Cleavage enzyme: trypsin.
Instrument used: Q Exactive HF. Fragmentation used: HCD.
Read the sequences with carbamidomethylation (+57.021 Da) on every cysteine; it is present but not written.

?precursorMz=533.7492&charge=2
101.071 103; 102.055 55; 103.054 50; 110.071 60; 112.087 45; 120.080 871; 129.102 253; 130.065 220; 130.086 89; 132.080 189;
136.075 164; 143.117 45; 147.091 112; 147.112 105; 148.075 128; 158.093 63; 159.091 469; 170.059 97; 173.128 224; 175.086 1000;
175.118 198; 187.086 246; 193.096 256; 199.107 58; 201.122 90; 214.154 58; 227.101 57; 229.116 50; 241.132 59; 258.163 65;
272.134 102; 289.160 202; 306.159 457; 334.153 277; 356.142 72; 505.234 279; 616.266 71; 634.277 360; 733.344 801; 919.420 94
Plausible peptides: {"FWVESENR": 0.99}
Calculated mass: 1065.4880 Da
Precursor mass error: -3.9 ppm
Intensity explained: 55%
Bond coverage: 6 of 7
Precursor neutral mass: 1065.484 Da
Marked peaks: 175.118: y1, 289.160: y2, 505.234: y4, 634.277: y5, 733.344: y6, 919.420: y7, 334.153: b2, 158.093: y1-NH3, 272.134: y2-NH3, 616.266: y5-H2O, 306.159: a2, 201.122: internal VE-CO, 229.116: internal VE, 102.055: immonium E, 112.087: immonium R-NH3, 120.080: immonium F, 159.091: immonium W